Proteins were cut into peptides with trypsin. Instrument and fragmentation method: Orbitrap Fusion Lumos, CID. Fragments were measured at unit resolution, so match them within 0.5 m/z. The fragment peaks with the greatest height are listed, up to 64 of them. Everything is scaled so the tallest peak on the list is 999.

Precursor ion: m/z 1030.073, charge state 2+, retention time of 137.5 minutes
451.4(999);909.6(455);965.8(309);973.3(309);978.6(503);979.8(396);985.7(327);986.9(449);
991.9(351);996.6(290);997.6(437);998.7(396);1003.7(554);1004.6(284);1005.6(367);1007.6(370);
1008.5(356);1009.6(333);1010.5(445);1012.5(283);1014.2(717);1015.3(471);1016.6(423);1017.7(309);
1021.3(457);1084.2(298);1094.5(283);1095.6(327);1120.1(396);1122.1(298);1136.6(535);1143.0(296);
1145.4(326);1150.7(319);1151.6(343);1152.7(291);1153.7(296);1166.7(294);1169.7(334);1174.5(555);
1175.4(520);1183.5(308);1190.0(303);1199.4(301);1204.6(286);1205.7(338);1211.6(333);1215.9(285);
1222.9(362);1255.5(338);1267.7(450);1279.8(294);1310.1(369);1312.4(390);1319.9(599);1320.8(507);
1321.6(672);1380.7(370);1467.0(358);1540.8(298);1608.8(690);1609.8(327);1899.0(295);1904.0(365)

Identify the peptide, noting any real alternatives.
1) [TMTpro]-VDNEFLNMLLDK[TMTpro], secure, 98%

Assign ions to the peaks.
{"451.4": "y1", "909.6": "b5", "1021.3": "precursor-H2O^2", "1136.6": "b7", "1150.7": "y7", "1267.7": "b8", "1279.8": "y8-H2O", "1380.7": "b9", "1540.8": "y10", "1608.8": "b11", "1609.8": "b11 iso1"}